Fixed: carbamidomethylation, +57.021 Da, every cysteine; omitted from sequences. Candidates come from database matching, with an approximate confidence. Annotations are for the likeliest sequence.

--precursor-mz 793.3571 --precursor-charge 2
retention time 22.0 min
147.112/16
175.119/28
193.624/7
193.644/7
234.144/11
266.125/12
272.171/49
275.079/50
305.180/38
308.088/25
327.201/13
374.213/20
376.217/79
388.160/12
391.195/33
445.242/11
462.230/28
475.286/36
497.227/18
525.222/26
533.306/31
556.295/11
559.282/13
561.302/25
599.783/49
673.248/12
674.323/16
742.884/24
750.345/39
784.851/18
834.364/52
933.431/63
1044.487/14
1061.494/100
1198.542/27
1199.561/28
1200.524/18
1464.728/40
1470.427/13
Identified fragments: {"y1": 175.12, "y3": 374.21, "y6": 834.36, "y7": 933.43, "y8": 1061.49, "y9": 1198.54, "y9(2+)": 599.78, "b2": 275.08, "b3": 388.16, "b4": 525.22, "a4": 497.23, "precursor-NH3(2+)": 784.85, "int. HQ": 266.13}
Peptide: CNIHQVCHYAQR, firm
Elemental formula: C65H100N24O19S2
Calculated mass: 1584.7038 Da
Mass error: -2.6 ppm
Bonds covered: 7 of 11
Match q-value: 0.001
Protein match: Collagen alpha-4(IV) chain (COL4A4, P53420)
Residues: 1525-1536
Specificity: one end was not made by the enzyme
Stretches of unproven order: C1-N2, C7-Y9, A10-Q11

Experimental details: Species of origin: Homo sapiens. Experimental condition: material: kidney allograft glomeruli (laser-microdissected, FFPE). The peptides result from digestion with trypsin. Spectrometer: Q Exactive.